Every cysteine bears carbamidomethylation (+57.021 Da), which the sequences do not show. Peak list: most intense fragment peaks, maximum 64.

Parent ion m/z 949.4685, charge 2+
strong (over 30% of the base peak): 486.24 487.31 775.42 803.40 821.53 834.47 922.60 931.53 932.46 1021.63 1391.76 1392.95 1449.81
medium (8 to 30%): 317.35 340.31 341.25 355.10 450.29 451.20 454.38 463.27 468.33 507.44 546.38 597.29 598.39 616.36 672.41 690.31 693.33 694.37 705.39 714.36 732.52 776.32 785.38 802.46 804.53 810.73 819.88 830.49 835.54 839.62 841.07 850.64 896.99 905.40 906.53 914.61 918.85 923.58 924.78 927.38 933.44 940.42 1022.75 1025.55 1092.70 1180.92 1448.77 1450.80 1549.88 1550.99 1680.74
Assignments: y3 (317.35), y5 (546.38), y6 (693.33), y7 (821.53), y8 (922.60), y9 (1021.63), y10 (1092.70), y13 (1391.76), y14 (1448.77), y15 (1549.88), y15^2 (775.42), y16^2 (839.62), b4 (450.29), b16 (1680.74), precursor-H2O^2 (940.42), y8 isotope (923.58), y9 isotope (1022.75), y13 isotope (1392.95), y15 isotope (1550.99)
Sequence: GYQTGPDSAVTQFTQVAK (firm)
Modified residues: none
Calculated mass: 1896.9218 Da
Precursor mass error: +0.4 ppm
Residues whose order the peaks leave open: G1-Y2, P6-S8, T14-Q15, A17-K18

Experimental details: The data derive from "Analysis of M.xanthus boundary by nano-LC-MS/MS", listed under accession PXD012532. The sample derives from Myxococcus xanthus DK 1622. Proteomics of Myxococcus xanthus colony boundaries formed between wild-type DK1622 and the incompatible immunity mutant ΔMXAN_0049 on agar plates. Cells from the boundary zone are compared with cells from non-boundary interaction zones (DK1622 against DK1622 and ΔMXAN_0049 against ΔMXAN_0049), with three biological replicates each. Conditions of this sample: strain: DK1622; material: colony cells from interaction zone; medium: CTT agar (1.5%); pairing: wild type with wild type (non-boundary); genotype: wild type. Protease: trypsin. The peptide ions were fragmented by CID; the mass spectrometer was LTQ Orbitrap Velos. Fragment m/z values are accurate only to about 0.5.